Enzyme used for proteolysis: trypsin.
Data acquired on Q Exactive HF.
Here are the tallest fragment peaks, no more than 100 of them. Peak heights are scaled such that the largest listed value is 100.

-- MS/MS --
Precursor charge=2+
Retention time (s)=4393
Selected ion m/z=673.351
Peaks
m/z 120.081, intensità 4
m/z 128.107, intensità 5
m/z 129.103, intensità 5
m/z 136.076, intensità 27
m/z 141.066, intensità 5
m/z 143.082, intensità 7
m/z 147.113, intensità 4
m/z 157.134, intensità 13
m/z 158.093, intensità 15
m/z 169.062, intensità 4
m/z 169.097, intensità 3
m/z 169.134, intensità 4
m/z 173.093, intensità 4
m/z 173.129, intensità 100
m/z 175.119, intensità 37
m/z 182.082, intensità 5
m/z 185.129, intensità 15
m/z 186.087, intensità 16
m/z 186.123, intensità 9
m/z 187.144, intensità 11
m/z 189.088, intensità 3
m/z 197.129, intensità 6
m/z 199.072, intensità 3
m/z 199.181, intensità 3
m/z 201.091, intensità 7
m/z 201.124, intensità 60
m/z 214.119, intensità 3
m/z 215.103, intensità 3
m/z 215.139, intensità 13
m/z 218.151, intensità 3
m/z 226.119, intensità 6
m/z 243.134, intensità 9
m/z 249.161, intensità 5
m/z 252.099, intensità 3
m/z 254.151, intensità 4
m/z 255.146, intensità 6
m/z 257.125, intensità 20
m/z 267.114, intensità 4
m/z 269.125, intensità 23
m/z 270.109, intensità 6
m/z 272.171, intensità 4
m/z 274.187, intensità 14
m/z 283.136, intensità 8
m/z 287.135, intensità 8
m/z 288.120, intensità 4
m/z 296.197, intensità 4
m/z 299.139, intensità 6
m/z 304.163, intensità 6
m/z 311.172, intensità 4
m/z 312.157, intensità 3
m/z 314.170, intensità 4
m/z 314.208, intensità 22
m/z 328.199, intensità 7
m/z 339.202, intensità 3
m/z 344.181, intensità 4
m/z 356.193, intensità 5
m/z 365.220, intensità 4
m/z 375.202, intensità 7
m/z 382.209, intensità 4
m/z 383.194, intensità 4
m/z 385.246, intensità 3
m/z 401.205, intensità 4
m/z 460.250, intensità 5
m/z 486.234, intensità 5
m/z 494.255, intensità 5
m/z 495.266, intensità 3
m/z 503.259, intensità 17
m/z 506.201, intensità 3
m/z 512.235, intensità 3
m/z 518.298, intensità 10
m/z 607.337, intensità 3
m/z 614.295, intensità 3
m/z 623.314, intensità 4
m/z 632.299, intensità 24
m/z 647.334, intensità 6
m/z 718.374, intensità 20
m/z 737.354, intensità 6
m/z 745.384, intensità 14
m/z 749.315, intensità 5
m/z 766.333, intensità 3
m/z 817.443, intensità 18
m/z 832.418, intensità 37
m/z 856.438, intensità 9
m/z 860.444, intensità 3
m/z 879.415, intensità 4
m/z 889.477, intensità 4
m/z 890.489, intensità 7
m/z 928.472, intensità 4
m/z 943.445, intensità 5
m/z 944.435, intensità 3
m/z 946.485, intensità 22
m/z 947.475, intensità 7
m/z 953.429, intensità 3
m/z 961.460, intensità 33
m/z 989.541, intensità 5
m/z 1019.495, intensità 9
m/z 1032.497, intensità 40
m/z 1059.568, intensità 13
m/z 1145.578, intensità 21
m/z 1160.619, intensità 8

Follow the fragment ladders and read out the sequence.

At charge 2+, a precursor m/z of 673.351 gives a neutral mass of 1344.687 Da.

y fragments, read from the C-terminus, starting with one water and one proton (19.018):
y1 175.119: +156.101 = R
y2 304.163: +129.044 = E
y3 375.202: +71.039 = A
y4 503.259: +128.057 = Q
y5 632.299: +129.040 = E
y6 745.384: +113.085 = L/I
y7 832.418: +87.034 = S
y8 961.460: +129.042 = E
y9 1032.497: +71.037 = A
y10 1145.578: +113.081 = L/I
End of the y ladder to MH+: 200.12 = a gap that fits L/I + S, or T + V (order open)

b ions: N-terminus first, starting mass one proton (1.007):
b2 201.124: +200.117 = a gap that fits L/I + S, or T + V (order open)
b3 314.208: +113.084 = L/I
b4 385.246: +71.038 = A

What the steps support is <200.117>LAESLEQAER; they leave the rest open. Any L could be I.

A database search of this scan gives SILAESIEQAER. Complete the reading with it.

- SI: calculated 200.116, observed 200.117
Total: 1344.689 Da calculated, 1344.687 Da from the precursor.

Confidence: 0.99
Annotation: y1 = 175.119, y2 = 304.163, y3 = 375.202, y4 = 503.259, y5 = 632.299, y6 = 745.384, y7 = 832.418, y8 = 961.460, y9 = 1032.497, y10 = 1145.578, b2 = 201.124, b3 = 314.208, b4 = 385.246, y1-17 = 158.093, y2-17 = 287.135, y4-17 = 486.234, y5-18 = 614.295, y8-18 = 943.445, y8-17 = 944.435, b3-18 = 296.197, a2 = 173.129, internal LA-28 = 157.134, internal LA = 185.129, internal IE-28 = 215.139, internal IE = 243.134, internal AES-18 = 270.109, internal AES = 288.120, internal LAE = 314.170, internal LAES = 401.205
Probably co-isolated: NATLEVAETLER/2 at m/z 673.35, with b2 = 186.087, y4 = 518.298, y5 = 647.334, y6 = 718.374, y7 = 817.443, y8 = 946.485, y9 = 1059.568, y10 = 1160.619